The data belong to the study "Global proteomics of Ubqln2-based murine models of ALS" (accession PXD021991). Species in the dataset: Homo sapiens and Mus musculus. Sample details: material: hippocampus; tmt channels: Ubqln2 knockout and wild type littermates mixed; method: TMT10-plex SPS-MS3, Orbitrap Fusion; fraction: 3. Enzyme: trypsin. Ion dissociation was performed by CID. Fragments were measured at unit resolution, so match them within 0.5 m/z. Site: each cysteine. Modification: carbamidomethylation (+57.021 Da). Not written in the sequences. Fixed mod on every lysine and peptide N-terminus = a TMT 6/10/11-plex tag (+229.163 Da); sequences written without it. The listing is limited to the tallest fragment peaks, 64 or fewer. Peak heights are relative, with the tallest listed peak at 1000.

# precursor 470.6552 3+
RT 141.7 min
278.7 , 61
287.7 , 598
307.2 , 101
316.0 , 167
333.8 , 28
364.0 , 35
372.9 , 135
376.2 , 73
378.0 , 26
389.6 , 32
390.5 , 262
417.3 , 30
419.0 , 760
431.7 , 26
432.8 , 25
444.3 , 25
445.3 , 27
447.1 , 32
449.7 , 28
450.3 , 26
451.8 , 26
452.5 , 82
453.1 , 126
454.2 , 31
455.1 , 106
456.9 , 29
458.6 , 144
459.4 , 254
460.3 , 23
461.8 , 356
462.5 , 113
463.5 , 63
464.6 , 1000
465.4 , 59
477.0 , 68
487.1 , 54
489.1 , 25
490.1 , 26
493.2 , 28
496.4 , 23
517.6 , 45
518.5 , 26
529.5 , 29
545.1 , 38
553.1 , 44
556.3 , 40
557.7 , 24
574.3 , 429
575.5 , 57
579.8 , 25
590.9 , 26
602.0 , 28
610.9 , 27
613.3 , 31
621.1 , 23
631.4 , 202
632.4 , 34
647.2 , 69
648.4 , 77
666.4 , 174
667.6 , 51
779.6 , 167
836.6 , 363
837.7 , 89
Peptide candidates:
- PIIILGPTK (0.99)
Bond coverage: 4 of 8
Order taken from the database: P1-I4, P7-T8
Assigned peaks: 464.6 -> precursor-H2O+++ | 419.0 -> b6++ | 287.7 -> y3++ | 574.3 -> y3 | 836.6 -> b6 | 390.5 -> b5++ | 631.4 -> y4 | 666.4 -> b4 | 316.0 -> y4++ | 779.6 -> b5 | 372.9 -> y5++ | 307.2 -> y4-H2O++ | 837.7 -> b6 13C | 376.2 -> y1 | 667.6 -> b4 13C | 632.4 -> y4 13C